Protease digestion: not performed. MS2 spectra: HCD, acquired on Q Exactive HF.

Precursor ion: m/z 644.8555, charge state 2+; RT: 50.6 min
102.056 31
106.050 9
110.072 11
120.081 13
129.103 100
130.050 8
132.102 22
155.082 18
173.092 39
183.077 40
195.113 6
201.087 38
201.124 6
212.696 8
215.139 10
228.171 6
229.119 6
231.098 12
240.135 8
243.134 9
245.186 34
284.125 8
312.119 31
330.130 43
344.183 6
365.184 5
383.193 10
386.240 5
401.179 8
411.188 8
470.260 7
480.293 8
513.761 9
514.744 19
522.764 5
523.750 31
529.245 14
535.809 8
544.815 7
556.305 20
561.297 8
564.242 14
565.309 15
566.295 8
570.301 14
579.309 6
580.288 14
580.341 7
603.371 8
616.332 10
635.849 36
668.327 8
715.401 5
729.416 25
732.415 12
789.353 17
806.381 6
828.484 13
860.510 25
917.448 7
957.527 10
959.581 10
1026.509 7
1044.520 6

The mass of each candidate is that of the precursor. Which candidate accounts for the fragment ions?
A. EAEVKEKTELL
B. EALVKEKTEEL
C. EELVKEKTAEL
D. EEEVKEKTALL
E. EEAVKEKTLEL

Selected: A, EAEVKEKTELL.

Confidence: confident, 99%
Marked peaks: 102.056 [a1]; 132.102 [y1]; 173.092 [a2]; 183.077 [b2-H2O]; 201.087 [b2]; 201.124 [int(EV-CO)]; 215.139 [int(EL-CO)]; 228.171 [int(VK)]; 229.119 [int(EV)]; 231.098 [int(TE)]; 243.134 [int(EL)]; 245.186 [y2]; 312.119 [b3-H2O]; 330.130 [b3]; 344.183 [int(TEL)]; 386.240 [int(KEK)]; 411.188 [b4-H2O]; 480.293 [y8^2]; 513.761 [b9-H2O^2]; 522.764 [b9^2]; 535.809 [y9-H2O^2]; 544.815 [y9^2]; 570.301 [b10-H2O^2]; 579.309 [b10^2]; 603.371 [y5]; 635.849 [prec-H2O^2]; 668.327 [b6-H2O]; 732.415 [y6]; 860.510 [y7]; 959.581 [y8]; 1026.509 [b9-H2O]; 1044.520 [b9]
Further peaks fit a co-eluting peptide: REDYPQKEIL (2+, m/z 645.84): 401.179 [b3]; 564.242 [b4]; 789.353 [b6]; 917.448 [b7]